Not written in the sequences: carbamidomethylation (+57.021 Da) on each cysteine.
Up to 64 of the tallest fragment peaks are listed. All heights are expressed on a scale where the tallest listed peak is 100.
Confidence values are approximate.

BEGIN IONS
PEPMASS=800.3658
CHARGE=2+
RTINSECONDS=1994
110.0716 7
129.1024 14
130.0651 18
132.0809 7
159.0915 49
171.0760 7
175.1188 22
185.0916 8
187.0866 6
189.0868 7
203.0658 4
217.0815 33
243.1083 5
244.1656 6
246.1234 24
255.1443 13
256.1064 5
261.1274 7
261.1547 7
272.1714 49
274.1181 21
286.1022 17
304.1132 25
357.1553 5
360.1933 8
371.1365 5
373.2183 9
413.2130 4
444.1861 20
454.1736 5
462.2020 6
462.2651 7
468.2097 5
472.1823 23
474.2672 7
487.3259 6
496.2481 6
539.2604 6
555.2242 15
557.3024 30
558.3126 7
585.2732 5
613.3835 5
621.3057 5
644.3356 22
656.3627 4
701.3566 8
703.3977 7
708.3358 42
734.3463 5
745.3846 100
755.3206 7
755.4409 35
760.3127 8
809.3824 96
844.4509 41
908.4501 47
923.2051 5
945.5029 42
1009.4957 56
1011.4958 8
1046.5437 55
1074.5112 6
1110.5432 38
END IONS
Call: TDSWTTVTSM[+15.9949]TTPR
Confidence in the match: 99%
Formula: C66H106N18O26S | Monoisotopic mass: 1598.7246 Da | Explained intensity: 75% | Bond coverage: 12 of 13 | Protein match: Kelch-like protein 12 (KLHL12, Q53G59) | Position in protein: 497-510 | Taxon: Homo sapiens | Observed mass: 1598.717 Da | Order not fixed by the main ion series: T1-D2
Ions assigned:
imm(W): 159.09
y(1)+: 175.12
a(2)+: 189.09
int(DS): 203.07
b(2)+: 217.08
int(SW-CO): 246.12
y(2)-NH3+: 255.14
int(SW-H2O): 256.11
y(2)+: 272.17
int(SW): 274.12
b(3)-H2O+: 286.10
b(3)+: 304.11
y(3)+: 373.22
b(4)-H2O+: 472.18
y(4)+: 474.27
y(9)-H2O++: 496.25
y(5)-CH4SO+: 557.30
y(5)+: 621.31
y(6)-CH4SO+: 644.34
y(6)+: 708.34
y(7)-CH4SO+: 745.38
y(7)+: 809.38
y(8)-CH4SO+: 844.45
y(8)+: 908.45
y(9)-CH4SO+: 945.50
y(9)+: 1009.50
y(10)-CH4SO+: 1046.54
y(10)+: 1110.54

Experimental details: Sampled organism(s): Homo sapiens. The sample was digested using trypsin. The peptide ions were fragmented by HCD.